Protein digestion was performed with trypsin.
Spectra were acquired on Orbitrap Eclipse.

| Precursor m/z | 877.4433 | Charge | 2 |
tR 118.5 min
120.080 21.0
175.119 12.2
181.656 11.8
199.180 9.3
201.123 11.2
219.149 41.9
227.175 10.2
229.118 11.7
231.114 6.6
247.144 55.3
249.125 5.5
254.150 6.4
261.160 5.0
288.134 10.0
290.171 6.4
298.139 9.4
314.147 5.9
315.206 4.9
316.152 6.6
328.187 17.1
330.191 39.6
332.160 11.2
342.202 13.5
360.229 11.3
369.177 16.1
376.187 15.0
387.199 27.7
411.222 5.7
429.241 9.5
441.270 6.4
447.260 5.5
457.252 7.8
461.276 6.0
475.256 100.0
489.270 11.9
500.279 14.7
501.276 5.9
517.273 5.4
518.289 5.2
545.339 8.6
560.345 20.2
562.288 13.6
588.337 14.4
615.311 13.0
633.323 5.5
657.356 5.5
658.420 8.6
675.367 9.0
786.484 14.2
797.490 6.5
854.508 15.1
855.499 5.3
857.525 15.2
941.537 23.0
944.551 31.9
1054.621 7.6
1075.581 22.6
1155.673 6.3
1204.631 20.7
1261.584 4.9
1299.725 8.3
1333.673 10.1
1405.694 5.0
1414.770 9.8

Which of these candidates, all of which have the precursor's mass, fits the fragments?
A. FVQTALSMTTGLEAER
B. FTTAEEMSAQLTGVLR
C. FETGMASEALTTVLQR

B: FTTAEEMSAQLTGVLR.

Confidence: very strong
Peak labels: F immonium at 120.080, y1 at 175.119, b2-H2O at 231.114, b2 at 249.125, b3-H2O at 332.160, y5 at 545.339, y6 at 658.420, y7 at 786.484, y8 at 857.525, y9 at 944.551, y10 at 1075.581, y11 at 1204.631, y12 at 1333.673